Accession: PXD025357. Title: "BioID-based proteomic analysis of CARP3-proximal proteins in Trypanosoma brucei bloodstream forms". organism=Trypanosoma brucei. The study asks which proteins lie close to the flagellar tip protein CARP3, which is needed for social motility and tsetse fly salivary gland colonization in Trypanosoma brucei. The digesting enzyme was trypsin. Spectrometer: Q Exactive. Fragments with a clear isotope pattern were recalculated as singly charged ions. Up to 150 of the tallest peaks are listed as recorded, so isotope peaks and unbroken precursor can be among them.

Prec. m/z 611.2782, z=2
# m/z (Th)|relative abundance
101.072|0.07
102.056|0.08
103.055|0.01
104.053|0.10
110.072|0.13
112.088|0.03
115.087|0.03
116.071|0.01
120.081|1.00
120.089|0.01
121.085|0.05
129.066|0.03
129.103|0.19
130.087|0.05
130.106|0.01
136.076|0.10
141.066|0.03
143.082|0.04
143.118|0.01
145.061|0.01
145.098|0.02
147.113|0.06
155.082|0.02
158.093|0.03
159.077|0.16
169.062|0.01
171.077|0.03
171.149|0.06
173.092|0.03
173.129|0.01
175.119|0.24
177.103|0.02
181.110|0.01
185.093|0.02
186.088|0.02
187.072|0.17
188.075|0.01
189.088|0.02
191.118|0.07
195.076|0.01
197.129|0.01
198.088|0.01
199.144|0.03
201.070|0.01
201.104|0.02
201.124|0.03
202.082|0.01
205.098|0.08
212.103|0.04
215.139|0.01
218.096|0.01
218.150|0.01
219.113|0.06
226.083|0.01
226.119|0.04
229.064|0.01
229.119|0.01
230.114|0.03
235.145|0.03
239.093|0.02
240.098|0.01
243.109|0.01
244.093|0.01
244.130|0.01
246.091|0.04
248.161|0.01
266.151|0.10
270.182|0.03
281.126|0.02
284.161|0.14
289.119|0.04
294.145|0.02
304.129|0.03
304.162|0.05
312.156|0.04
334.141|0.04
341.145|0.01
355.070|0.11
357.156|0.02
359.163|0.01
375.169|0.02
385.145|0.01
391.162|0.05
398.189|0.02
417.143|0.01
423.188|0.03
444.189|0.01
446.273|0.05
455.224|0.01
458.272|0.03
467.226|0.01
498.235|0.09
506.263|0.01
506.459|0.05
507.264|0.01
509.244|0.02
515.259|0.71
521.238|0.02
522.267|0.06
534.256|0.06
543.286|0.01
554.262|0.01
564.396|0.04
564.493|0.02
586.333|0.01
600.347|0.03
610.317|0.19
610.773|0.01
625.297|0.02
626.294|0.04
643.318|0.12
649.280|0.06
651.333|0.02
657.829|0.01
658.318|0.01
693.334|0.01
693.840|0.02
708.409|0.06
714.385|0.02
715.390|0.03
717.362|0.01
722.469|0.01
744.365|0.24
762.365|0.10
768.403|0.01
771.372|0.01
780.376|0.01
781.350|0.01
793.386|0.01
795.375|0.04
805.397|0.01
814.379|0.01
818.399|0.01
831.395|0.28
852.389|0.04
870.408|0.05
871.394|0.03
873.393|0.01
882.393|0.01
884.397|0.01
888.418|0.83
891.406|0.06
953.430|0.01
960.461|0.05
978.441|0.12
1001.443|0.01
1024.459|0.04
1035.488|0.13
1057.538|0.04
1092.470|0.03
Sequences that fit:
1. DAFGSTQPNER (99%)
Modifications: none; Molecular formula: C50H76N16O20; Precursor error: -0.3 ppm; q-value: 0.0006; Species: Trypanosoma brucei; Precursor neutral mass: 1220.542 Da; Order not fixed by the main ion series: D1-A2, P8-N9
Identified fragments: 101.072 Imm-Q, 102.056 Imm-E, 112.088 Imm-R-NH3, 120.081 Imm-F, 121.085 Imm-F 13C, 145.061 int(GS), 158.093 y1-NH3, 159.077 a2, 169.062 b2-H2O, 171.077 int(ST-H2O), 175.119 y1, 177.103 int(FG-CO), 187.072 b2, 188.075 b2 13C, 189.088 int(ST), 191.118 int(AF-CO), 205.098 int(FG), 212.103 int(PN), 219.113 int(AF), 226.083 int(NE-H2O), 226.119 int(QP), 230.114 int(TQ), 244.093 int(NE), 304.162 y2, 334.141 b3, 341.145 int(PNE), 391.162 b4, 498.235 y4-NH3, 509.244 y9-H2O²⁺, 515.259 y4, 626.294 y5-NH3, 643.318 y5, 744.365 y6, 814.379 y7-NH3, 831.395 y7, 870.408 y8-H2O, 871.394 y8-NH3, 888.418 y8, 1035.488 y9